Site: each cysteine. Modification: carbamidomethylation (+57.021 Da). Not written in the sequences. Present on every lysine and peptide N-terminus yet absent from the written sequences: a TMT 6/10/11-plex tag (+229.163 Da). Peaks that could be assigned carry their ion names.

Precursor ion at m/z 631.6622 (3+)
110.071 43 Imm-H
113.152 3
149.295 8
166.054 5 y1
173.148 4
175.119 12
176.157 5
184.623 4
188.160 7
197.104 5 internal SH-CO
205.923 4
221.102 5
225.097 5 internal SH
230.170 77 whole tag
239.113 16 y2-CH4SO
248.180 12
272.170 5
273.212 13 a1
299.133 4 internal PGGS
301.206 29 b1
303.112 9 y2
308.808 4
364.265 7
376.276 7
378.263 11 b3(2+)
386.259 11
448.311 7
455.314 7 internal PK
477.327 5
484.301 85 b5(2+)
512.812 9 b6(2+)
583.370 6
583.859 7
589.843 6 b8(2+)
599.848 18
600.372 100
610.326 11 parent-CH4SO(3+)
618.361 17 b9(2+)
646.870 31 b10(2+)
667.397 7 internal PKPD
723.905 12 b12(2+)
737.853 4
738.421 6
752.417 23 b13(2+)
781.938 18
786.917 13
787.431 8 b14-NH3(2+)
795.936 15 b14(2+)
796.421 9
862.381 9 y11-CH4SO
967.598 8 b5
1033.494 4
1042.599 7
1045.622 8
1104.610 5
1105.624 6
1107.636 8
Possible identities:
  APKPDGPGGGPGGSHM[Oxidation] - 99%
Modifications: oxidation on M16
Precursor error: +1.7 ppm
Matched intensity: 59%
Bonds covered: 11 of 15
Observed mass: 1891.965 Da
Termini: one end was not made by the enzyme

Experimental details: Species listed for the study: Homo sapiens and Mus musculus. The sample: method: TMT isobaric labelling, high pH reversed-phase fractionation, nanoLC-MS/MS DDA; fraction: fraction 11. Protease: trypsin. Fragmentation used: HCD.